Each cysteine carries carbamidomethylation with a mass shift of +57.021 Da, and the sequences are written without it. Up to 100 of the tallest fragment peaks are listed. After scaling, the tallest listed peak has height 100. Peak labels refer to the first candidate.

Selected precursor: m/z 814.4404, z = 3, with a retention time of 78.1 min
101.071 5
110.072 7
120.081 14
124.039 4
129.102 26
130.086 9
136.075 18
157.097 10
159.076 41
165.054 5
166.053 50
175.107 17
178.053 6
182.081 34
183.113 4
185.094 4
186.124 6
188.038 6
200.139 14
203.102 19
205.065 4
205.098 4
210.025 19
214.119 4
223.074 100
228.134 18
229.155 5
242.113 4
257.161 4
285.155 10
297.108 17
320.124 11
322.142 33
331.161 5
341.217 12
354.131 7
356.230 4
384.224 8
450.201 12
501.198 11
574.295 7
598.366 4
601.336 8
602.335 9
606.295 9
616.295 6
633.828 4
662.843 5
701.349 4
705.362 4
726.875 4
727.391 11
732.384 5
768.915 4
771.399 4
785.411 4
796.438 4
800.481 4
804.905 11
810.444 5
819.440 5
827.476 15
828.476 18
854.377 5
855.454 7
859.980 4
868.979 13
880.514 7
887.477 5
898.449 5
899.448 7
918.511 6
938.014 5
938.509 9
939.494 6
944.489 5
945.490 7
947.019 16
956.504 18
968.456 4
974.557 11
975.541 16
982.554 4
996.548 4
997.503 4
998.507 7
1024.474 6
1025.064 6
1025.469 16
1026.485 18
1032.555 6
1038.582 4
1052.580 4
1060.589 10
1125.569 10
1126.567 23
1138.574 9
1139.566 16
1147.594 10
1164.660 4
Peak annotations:
166.053 → y1 +M(ox)
223.074 → y2 +G
322.142 → y3 +V
450.201 → y5 +GA
606.295 → y7 +GV
705.362 → y8 +V
228.134 → b2 +NL
341.217 → b3 +L
727.391 → b6 +KEE
855.454 → b7 +Q
956.504 → b8 +T
768.915 → b13²⁺
819.440 → b14²⁺ +T
868.979 → b15²⁺ +V
918.511 → b16²⁺ +V
947.019 → b17²⁺ +G
996.548 → b18²⁺ +V
1025.064 → b19²⁺ +G
1060.589 → b20²⁺ +A
159.076 → y2-CH4SO
205.065 → y2-H2O
785.411 → y16-NH3²⁺
810.444 → b14-H2O²⁺
859.980 → b15-H2O²⁺
938.014 → b17-H2O²⁺
200.139 → a2
214.119 → internal-GVG
285.155 → internal-GVGA
356.230 → internal-NKI
101.071 → Q immonium
938.509 → b17-H2O²⁺ isotope
Suggested sequence: NLLKEEQTPQNKITVVGVGAVGM(ox), 99%
Calculated monoisotopic mass: 2440.2996 Da; Precursor error: -0.1 ppm; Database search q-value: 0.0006; Cleavage: one end was not made by the enzyme; Stretches of unproven order: N1-L2, K4-E6, P9-I13

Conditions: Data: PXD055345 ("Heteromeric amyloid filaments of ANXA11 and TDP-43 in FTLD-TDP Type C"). The specimen is from Homo sapiens. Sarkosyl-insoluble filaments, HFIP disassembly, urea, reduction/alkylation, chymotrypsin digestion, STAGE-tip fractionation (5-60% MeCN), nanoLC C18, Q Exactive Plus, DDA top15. Sample details: material: prefrontal cortex, sarkosyl-insoluble filament extract; clinical group: FTLD-TDP type C; extract: sarkosyl-insoluble, chymotrypsin digest; fraction: 4. Protein cleavage by chymotrypsin. Mass spectrometer: Q Exactive Plus. Fragmentation method: HCD.